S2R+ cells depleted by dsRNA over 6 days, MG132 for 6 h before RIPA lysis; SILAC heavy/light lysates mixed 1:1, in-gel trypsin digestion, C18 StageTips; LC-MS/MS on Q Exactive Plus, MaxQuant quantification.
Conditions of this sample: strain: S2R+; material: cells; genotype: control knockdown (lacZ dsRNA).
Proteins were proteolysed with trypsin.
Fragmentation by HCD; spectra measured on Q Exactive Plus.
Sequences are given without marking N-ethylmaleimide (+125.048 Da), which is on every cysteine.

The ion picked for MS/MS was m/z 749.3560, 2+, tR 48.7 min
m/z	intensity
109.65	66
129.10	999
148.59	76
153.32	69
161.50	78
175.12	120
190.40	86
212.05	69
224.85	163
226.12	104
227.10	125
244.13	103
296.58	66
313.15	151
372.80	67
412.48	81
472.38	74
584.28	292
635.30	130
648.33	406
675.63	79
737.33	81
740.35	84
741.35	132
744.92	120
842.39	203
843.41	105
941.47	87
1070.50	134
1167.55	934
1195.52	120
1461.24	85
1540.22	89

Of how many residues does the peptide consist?
Number of residues: 12.

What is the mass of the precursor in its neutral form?
1496.697 Da, found by subtracting 1.00728 from the m/z and multiplying the difference by 2.

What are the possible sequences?
SDKPEVSEWHQR - 99%

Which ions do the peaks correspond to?
mz,ion
175.12,y1
227.10,int PE
244.13,int DK
313.15,b3-H2O
584.28,y9(2+)
648.33,y10(2+)
740.35,precursor-H2O(2+)
842.39,y6
941.47,y7
1070.50,y8
1167.55,y9

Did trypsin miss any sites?
No missed sites.

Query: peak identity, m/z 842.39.
m/z 842.39 is identified as y6, representing the last 6 residues (SEWHQR), charge 1+.

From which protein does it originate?
protein O-GlcNAcase (Oga, Q9VDC9), residues 663 to 674.